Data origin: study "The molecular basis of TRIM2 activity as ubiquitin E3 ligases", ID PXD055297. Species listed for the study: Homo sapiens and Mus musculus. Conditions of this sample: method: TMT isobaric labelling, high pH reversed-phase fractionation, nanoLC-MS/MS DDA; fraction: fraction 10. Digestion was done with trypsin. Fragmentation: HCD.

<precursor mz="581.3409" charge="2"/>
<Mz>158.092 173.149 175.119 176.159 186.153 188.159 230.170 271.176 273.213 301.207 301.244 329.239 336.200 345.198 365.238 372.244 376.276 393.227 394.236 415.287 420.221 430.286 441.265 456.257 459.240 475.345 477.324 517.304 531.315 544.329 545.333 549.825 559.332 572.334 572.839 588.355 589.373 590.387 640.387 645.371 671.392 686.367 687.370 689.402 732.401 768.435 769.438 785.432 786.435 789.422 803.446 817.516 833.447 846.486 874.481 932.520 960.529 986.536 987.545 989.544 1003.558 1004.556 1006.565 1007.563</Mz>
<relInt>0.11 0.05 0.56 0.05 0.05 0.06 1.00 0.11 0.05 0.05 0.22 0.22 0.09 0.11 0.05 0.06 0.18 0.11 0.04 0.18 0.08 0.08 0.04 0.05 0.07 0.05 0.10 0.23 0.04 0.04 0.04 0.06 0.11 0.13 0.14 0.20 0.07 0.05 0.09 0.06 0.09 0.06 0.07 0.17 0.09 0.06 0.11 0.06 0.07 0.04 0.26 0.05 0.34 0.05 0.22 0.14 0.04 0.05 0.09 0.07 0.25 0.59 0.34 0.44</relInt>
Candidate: (tmt)-VTSATNALR (prob. 99%)
Modifications: a TMT 6/10/11-plex tag on the N-terminus
Cleavages seen: 8 of 8
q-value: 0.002
Observed mass: 1160.667 Da
Order taken from the database: none
Peak assignments: 175.119 -> y1; 645.371 -> y6; 732.401 -> y7; 833.447 -> y8; 329.239 -> b1; 430.286 -> b2; 588.355 -> b4; 689.402 -> b5; 803.446 -> b6; 874.481 -> b7; 158.092 -> y1-NH3; 271.176 -> y2-NH3; 456.257 -> y4-NH3; 671.392 -> b5-H2O; 785.432 -> b6-H2O; 301.244 -> a1; 846.486 -> a7; 572.334 -> p-H2O++; 230.170 -> intact tag; 572.839 -> p-H2O++ isotope